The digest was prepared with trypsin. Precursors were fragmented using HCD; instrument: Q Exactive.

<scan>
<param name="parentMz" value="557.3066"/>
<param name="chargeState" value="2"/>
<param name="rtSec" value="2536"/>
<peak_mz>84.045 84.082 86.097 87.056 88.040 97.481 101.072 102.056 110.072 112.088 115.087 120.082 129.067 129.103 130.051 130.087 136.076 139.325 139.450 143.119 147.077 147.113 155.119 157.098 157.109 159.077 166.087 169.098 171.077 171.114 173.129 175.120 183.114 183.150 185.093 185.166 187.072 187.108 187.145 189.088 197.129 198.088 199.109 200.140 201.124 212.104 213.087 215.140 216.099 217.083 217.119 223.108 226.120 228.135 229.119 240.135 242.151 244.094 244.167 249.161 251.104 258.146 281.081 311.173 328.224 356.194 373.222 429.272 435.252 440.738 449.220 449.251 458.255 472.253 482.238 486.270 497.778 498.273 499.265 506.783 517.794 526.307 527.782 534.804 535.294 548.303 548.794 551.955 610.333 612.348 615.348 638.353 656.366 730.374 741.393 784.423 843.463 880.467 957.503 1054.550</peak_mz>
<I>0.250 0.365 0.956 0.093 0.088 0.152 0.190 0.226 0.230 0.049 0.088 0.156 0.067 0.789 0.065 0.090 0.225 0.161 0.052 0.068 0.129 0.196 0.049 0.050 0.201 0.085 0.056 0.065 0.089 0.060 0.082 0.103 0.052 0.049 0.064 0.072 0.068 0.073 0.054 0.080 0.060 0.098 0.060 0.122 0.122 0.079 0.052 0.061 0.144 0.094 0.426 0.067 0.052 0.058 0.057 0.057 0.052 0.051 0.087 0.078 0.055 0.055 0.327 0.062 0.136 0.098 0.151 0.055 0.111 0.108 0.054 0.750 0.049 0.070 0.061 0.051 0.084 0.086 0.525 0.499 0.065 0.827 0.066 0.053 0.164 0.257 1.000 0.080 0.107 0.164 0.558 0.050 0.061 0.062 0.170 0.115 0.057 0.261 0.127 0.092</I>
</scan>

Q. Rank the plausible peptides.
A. RNLDIERPT [very high]

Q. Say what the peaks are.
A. y2 +PT = 217.119; y3 +R = 373.222; y5 +IE = 615.348; y6 +D = 730.374; y7 +L = 843.463; y8 +N = 957.503; b4 = 499.265; b5 +I = 612.348; b6 +E = 741.393; b7++ +R = 449.251; b8++ +P = 497.778; y1-H2O = 102.056; y2-H2O = 199.109; y3-NH3 = 356.194; b4-NH3 = 482.238; b7-NH3 = 880.467; b7-NH3++ = 440.738; prec-H2O++ = 548.303; prec-NH3++ = 548.794; imm E-H2O = 84.045; imm L/I = 86.097; imm N = 87.056; imm D = 88.040; imm R-NH3 = 112.088

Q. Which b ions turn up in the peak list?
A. b4, b5, b6, b7 and b8.

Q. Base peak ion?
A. The peak at m/z 548.794 is assigned to prec-NH3++, which represents the whole peptide after loss of ammonia.